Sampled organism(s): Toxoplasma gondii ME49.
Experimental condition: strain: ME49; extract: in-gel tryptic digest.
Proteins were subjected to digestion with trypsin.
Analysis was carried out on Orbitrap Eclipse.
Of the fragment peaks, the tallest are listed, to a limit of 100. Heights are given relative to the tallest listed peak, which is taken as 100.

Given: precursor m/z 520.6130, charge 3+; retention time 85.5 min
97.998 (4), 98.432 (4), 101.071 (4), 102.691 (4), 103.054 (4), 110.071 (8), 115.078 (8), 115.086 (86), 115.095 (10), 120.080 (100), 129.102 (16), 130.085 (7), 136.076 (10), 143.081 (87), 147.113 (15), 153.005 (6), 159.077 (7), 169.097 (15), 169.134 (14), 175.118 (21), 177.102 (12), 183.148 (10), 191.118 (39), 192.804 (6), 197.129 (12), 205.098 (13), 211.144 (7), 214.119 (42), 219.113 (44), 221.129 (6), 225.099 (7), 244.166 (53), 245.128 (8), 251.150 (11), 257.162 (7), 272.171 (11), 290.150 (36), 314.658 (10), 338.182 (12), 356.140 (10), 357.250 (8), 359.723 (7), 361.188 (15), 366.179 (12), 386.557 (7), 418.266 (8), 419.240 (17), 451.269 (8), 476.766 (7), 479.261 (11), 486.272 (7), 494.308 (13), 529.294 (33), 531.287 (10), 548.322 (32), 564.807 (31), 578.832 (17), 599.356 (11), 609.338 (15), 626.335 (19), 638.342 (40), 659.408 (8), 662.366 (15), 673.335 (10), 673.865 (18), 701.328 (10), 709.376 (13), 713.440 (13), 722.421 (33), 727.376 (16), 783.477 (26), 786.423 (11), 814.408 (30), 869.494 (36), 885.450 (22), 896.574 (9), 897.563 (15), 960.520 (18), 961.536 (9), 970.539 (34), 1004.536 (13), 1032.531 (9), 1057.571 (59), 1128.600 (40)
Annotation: {"y1+ +K": 147.113, "y2+ +P": 244.166, "y3+ +L": 357.250, "y4+ +H": 494.308, "y5+ +D": 609.338, "y6+ +L": 722.421, "y7+ +F": 869.494, "y8+ +T": 970.539, "y9+ +S": 1057.571, "y9++": 529.294, "y10+ +A": 1128.600, "y10++": 564.807, "y11++ +F": 638.342, "y12++ +A": 673.865, "y13++ +A": 709.376, "b2+ +AA": 143.081, "b3+ +A": 214.119, "y1-H2O+": 129.102, "y1-NH3+": 130.085, "y8-H2O++": 476.766, "b8-H2O+": 673.335, "a2+": 115.086, "internal AS": 159.077, "internal LP-CO": 183.148, "internal AF-CO": 191.118, "internal LP": 211.144, "internal AF": 219.113, "internal HL": 251.150, "internal AAF": 290.150, "internal AAAF": 361.188, "internal LDH": 366.179, "internal LDHL": 479.261, "imm. H": 110.071, "imm. F": 120.080}
Top candidate: AAAAFASTFLDHLPK (confident, 99%)
Modified residues: none
Precursor mass error: +1.8 ppm
Intensity explained: 63%
Bonds covered: 13 of 14
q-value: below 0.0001
From protein: Uncharacterized protein (TGME49_232080, S8GK56)
Residues: 4985-4999
Order not fixed by the main ion series: none